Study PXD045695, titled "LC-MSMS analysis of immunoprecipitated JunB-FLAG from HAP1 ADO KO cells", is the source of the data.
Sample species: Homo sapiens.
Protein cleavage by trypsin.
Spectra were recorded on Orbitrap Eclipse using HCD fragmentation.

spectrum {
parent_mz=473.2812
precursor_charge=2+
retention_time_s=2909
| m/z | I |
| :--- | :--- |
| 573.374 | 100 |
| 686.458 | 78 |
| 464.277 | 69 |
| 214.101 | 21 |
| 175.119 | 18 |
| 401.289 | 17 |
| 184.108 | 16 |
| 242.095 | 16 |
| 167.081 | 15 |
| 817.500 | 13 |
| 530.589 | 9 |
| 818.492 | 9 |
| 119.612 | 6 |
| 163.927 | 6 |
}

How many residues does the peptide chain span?
A total of 8 residues.

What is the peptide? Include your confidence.
QMITALLR (confident)

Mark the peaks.
mz,ion
573.374,y5+
686.458,y6+
464.277,p-H2O++
175.119,y1+
401.289,y3+
242.095,b2-H2O+
817.500,y7+

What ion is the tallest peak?
That peak, m/z 573.374, is y5+: the last 5 residues (TALLR), charge 1+.